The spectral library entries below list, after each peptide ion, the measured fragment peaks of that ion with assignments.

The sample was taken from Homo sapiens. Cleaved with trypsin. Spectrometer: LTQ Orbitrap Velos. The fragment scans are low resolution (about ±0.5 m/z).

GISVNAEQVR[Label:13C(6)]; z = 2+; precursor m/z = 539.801
169.04	2	?
171.08	2	?
175.05	4	?
181.13	5	y1
185.13	2	?
187.06	2	?
195.10	2	?
197.05	1	?
199.13	2	?
201.16	1	?
212.16	3	?
213.07	1	?
215.06	1	?
219.09	1	?
225.06	1	?
226.10	1	?
227.13	2	?
230.09	1	?
235.05	2	?
240.07	5	b3-18
242.08	1	?
246.03	1	?
248.09	2	?
253.04	5	?
255.09	6	?
258.08	4	b3
272.12	5	?
280.14	6	y2
310.14	7	?
318.09	8	?
326.15	4	?
336.10	8	?
339.14	9	b4-18
342.10	5	?
393.11	6	?
408.19	11	y3
411.19	8	y7^2
425.19	14	?
432.44	9	?
453.35	8	b5-18
454.68	30	y8^2
476.21	60	?
512.19	37	?
517.43	18	?
521.22	53	?
522.20	100	?
523.18	72	?
530.03	63	?
530.89	82	precursor-18^2
595.57	5	?
596.19	4	?
608.29	11	y5
632.90	6	?
633.63	6	?
656.92	42	?
657.60	13	?
683.21	7	?
685.92	32	?
686.73	7	?
689.27	8	?
722.32	31	y6
723.30	6	y6+i
761.15	2	?
765.29	2	?
776.33	2	?
796.26	6	?
797.26	3	?
799.30	4	b8
807.40	3	?
821.38	6	y7
835.49	4	?
864.36	4	?
894.29	3	?
898.41	7	b9
899.33	2	b9+i
908.40	16	y8
909.35	6	y8+i
958.41	2	?
959.43	2	?
Estimated confidence: 0.99

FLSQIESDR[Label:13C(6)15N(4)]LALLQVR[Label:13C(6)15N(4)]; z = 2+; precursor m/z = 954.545
367.09	1	?
377.18	1	?
384.16	8	?
394.22	2	y3-18
399.17	2	?
412.19	2	y3
428.18	2	?
464.17	2	?
480.28	2	?
481.21	4	?
482.19	2	?
494.64	19	y8^2
495.35	4	?
498.23	6	?
499.23	5	?
525.27	4	y4
553.24	3	?
581.21	3	?
582.31	3	?
595.83	11	y10^2
599.26	10	?
600.23	8	?
643.25	9	?
653.29	7	?
654.27	9	?
670.29	9	?
671.30	10	?
698.41	3	?
709.43	8	y6
764.33	5	?
765.37	6	?
766.36	5	?
781.37	6	?
782.36	9	?
783.35	12	?
784.35	11	?
822.48	14	y7
823.47	6	y7+i
824.47	7	y14^2
841.36	6	?
879.62	13	?
909.57	21	?
923.47	26	?
931.75	40	?
932.36	46	?
935.48	36	?
936.46	100	?
937.43	38	?
945.57	29	precursor-18^2
988.53	18	y8
989.48	5	y8+i
1003.62	2	?
1009.77	8	?
1010.53	6	?
1046.54	3	?
1058.72	3	?
1059.59	8	?
1085.45	4	?
1086.45	6	b9
1101.42	3	?
1108.69	3	?
1116.57	3	?
1127.67	3	?
1166.63	4	?
1171.66	3	a10
1172.57	8	y10-18
1173.62	3	?
1190.65	3	y10
1199.55	3	b10
1208.59	3	?
1209.46	3	?
1230.83	2	?
1256.65	4	?
1264.39	2	?
1270.51	5	?
1283.54	2	?
1300.79	2	?
1301.57	10	?
1302.56	4	?
1327.54	2	?
1355.60	1	?
1365.63	1	?
1369.61	2	?
1383.61	4	b12
1384.66	3	b12+i
1414.65	5	?
1415.70	2	?
1468.64	1	?
1474.67	1	?
1496.66	6	?
1497.66	3	?
1624.79	4	b14
1625.82	2	b14+i
1629.73	2	?
1630.75	1	?
1695.77	4	?
1696.85	2	?
1723.80	7	?
1724.75	5	?
1741.75	2	?
Estimated confidence: 0.99

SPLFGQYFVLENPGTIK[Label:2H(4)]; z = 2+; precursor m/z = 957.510
339.22	1	?
358.20	3	?
359.19	2	?
371.23	2	?
372.27	1	?
417.18	1	?
427.14	2	b4-18
428.12	1	?
445.14	3	b4
471.30	4	?
472.21	5	?
484.22	2	b5-18
485.28	2	?
486.22	2	?
487.19	3	?
519.27	6	y5
540.27	3	?
541.22	3	?
569.22	3	?
586.33	3	?
587.25	5	?
599.30	13	?
600.31	22	?
612.29	3	b6-18
630.26	4	b6
633.32	6	y6
645.35	2	?
698.28	4	?
710.30	4	?
711.36	12	?
713.36	5	?
728.36	6	?
729.34	18	?
746.44	7	?
762.37	7	y7
793.35	5	b7
811.55	7	?
829.35	12	?
842.46	18	?
843.45	7	?
844.47	17	?
852.46	6	?
875.46	12	y8
904.68	14	?
921.32	17	?
922.32	19	b8-18
929.39	25	?
939.37	100	?
940.32	47	?
941.41	12	?
1021.20	3	?
1022.61	3	?
1024.96	5	?
1027.52	3	?
1039.43	6	b9
1040.37	3	b9+i
1071.52	3	?
1077.15	5	?
1089.07	4	?
1121.59	12	y10
1122.55	5	y10+i
1123.68	4	?
1129.53	5	?
1139.68	4	?
1143.12	4	?
1152.48	5	b10
1179.61	4	?
1186.51	5	?
1200.07	4	?
1205.77	6	?
1208.76	3	?
1217.68	9	?
1266.50	2	?
1281.52	5	b11
1282.57	4	b11+i
1284.60	10	y11
1285.54	5	y11+i
1293.61	2	?
1318.57	1	?
1378.54	2	b12-17
1379.57	2	b12-17+i
1395.56	5	b12
1396.55	3	b12+i
1411.64	1	?
1412.59	3	?
1413.63	2	?
1469.57	9	y13
1470.59	5	y13+i
1491.55	3	?
1492.56	2	?
1596.60	1	?
1616.66	3	?
1617.73	2	?
1764.69	1	?
Estimated confidence: 0.90